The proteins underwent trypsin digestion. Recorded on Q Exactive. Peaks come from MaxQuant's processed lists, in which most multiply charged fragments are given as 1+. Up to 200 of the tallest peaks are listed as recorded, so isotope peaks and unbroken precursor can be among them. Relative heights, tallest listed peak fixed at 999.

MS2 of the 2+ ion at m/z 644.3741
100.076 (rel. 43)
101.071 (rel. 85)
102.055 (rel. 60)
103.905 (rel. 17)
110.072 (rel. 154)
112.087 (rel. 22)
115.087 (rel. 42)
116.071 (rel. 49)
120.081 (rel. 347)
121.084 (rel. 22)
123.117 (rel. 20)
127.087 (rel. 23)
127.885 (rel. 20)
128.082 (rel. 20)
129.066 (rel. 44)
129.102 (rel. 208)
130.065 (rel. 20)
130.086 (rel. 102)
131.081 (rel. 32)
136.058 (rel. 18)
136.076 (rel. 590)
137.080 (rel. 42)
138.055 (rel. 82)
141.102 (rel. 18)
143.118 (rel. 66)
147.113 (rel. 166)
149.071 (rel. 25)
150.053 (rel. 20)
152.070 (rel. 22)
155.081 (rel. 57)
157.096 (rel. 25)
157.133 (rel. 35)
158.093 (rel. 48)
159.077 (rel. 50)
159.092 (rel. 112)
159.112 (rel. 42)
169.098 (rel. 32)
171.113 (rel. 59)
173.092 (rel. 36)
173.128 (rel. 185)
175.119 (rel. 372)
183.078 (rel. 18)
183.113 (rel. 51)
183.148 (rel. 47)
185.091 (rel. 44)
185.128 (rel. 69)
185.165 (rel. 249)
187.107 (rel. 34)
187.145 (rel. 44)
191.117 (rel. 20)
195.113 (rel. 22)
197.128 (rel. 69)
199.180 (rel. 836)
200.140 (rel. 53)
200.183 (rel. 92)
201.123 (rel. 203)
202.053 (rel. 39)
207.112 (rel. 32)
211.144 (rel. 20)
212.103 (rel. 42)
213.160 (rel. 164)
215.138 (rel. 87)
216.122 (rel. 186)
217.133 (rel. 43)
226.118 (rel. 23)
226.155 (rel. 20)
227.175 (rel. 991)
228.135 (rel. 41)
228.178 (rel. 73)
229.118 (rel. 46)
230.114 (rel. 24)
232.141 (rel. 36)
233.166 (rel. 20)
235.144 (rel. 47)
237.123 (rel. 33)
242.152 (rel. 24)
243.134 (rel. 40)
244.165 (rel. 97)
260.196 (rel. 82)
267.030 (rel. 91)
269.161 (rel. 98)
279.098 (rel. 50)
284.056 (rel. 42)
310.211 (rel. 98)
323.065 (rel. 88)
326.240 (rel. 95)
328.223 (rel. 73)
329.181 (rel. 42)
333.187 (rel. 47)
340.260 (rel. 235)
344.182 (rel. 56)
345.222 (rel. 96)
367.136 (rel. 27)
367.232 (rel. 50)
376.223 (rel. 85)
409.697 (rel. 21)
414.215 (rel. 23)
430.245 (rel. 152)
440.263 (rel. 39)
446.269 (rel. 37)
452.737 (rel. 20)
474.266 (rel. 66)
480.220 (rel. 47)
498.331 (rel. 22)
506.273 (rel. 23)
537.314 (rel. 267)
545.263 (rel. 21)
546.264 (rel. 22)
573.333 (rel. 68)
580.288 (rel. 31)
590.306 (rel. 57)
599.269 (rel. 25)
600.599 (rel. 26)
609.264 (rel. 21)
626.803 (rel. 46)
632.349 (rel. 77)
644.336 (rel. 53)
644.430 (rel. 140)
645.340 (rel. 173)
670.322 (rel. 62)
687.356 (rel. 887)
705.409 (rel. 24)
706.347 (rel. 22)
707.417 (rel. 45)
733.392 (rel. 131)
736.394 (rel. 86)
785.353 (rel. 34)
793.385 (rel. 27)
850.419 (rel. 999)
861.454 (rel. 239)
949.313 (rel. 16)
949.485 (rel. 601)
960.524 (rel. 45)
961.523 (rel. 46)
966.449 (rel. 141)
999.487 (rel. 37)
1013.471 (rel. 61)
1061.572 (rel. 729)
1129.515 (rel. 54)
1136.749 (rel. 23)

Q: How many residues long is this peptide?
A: Residue count: 11.

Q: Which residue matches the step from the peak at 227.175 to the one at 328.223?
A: The separation is 101.048, consistent with threonine (T) at residue mass 101.048.

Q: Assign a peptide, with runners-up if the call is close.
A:
#1 LITVQTWLTGR (confidence 99%)

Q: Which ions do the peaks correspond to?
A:
b2 227.175
a2 199.180
y9 1061.572
y1 175.119
y7 861.454
y6 733.392
W immonium 159.092
b3-H2O 310.211
a2 M+1 200.183
Q immonium 101.071
y5 632.349
b2 M+1 228.178
b3 328.223
y1-NH3 158.093
y3 333.187
y8 M+1 961.523
y8 960.524
int. TVQ 329.181
y4 446.269
y2 232.141
R-NH3 immonium 112.087

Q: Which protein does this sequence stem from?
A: ATP synthase F(0) complex subunit a (mt-atp6, Q9MIY5), residues 43 to 53.

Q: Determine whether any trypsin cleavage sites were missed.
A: No missed cleavages.

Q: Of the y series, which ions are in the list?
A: y1, y2, y3, y4, y5, y6, y7, y8 and y9.

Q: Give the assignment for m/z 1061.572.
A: The signal at m/z 1061.572 is annotated y9: the last 9 residues (TVQTWLTGR), charge 1+.